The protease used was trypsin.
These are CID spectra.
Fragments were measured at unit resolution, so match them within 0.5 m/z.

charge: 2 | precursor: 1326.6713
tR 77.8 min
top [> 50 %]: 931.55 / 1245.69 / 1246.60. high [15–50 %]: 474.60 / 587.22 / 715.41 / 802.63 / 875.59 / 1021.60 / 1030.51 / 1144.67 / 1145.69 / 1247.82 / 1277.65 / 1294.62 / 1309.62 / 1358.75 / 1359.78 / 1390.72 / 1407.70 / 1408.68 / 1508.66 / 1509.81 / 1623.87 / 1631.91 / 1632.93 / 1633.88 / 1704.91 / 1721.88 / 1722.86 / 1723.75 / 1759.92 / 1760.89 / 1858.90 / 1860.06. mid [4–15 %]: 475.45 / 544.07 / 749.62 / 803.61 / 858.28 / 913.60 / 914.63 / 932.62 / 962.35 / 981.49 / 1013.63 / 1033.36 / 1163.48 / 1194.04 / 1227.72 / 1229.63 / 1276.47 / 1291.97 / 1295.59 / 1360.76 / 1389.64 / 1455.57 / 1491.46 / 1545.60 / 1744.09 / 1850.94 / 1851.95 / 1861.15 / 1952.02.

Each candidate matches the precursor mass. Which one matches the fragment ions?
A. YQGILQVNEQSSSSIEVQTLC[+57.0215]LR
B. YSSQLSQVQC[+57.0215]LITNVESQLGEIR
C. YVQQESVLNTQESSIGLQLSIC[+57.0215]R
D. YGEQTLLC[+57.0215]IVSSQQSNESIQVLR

B, sequence YSSQLSQVQC[+57.0215]LITNVESQLGEIR. b and y ions with a match: 2 for A, 18 for B, 0 for C and 2 for D.

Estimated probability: 0.99
Peak annotations:
- 715.41: y6
- 802.63: y7
- 803.61: y7 iso1
- 875.59: b8-H2O
- 913.60: y8-H2O
- 931.55: y8
- 932.62: y8 iso1
- 1013.63: y9-NH3
- 1021.60: b9
- 1030.51: y9
- 1144.67: y10
- 1145.69: y10 iso1
- 1163.48: b10-H2O
- 1227.72: y11-H2O
- 1245.69: y11
- 1277.65: b11-NH3
- 1294.62: b11
- 1295.59: b11 iso1
- 1358.75: y12
- 1359.78: y12 iso1
- 1389.64: b12-H2O
- 1390.72: b12-NH3
- 1407.70: b12
- 1508.66: b13
- 1631.91: y14
- 1632.93: y14 iso1
- 1704.91: b15-NH3
- 1721.88: b15
- 1722.86: b15 iso1
- 1759.92: y15
- 1850.94: b16
- 1851.95: b16 iso1
- 1858.90: y16